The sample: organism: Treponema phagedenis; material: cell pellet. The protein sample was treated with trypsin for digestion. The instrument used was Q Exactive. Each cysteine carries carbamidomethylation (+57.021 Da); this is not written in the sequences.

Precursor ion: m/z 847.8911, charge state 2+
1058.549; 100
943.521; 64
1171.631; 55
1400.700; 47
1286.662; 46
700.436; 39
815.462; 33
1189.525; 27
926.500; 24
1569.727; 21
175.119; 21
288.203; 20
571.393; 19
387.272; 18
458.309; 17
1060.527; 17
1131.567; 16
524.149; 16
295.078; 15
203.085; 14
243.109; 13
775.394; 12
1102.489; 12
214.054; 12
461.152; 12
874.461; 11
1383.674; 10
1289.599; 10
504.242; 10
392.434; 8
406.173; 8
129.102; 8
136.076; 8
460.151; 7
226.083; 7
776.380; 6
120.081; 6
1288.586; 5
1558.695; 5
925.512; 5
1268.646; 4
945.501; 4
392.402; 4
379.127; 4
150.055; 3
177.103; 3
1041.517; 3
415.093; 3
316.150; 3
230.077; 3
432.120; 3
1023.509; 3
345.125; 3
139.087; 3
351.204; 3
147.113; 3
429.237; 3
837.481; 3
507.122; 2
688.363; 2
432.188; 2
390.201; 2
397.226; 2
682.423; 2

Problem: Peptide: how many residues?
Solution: Peptide length = 14 residues.

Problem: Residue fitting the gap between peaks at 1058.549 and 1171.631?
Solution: Between the peaks lies a gap of 113.082, matching leucine or isoleucine (L/I), for which the residue mass is 113.084.

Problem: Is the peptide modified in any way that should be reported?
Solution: Yes, as follows: oxidation on M1 and oxidation on M2.

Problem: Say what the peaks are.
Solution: y1+ +R 175.119 | y2+ +I 288.203 | y3+ +V 387.272 | y4+ +A 458.309 | y5+ +L 571.393 | y6+ +E 700.436 | y7+ +D 815.462 | y8+ +Q 943.521 | y9+ +D 1058.549 | y10+ +L 1171.631 | y11+ +D 1286.662 | y12+ +N 1400.700 | b2+ +M[Oxidation]M[Oxidation] 295.078 | b4+ +ND 524.149 | y6-H2O+ 682.423 | y8-H2O+ 925.512 | y8-NH3+ 926.500 | y9-NH3+ 1041.517 | y11-H2O+ 1268.646 | y12-NH3+ 1383.674 | b3-CH4SO+ 345.125 | b4-CH4SO+ 460.151 | b4-NH3+ 507.122 | ND internal 230.077

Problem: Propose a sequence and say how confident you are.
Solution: M[Oxidation]M[Oxidation]NDLDQDELAVIR, 99%

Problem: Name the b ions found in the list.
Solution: b2 and b4.

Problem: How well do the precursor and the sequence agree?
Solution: The calculated m/z is 847.8898, so the error is +1.5 ppm.

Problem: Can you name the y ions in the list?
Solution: y1, y2, y3, y4, y5, y6, y7, y8, y9, y10, y11 and y12.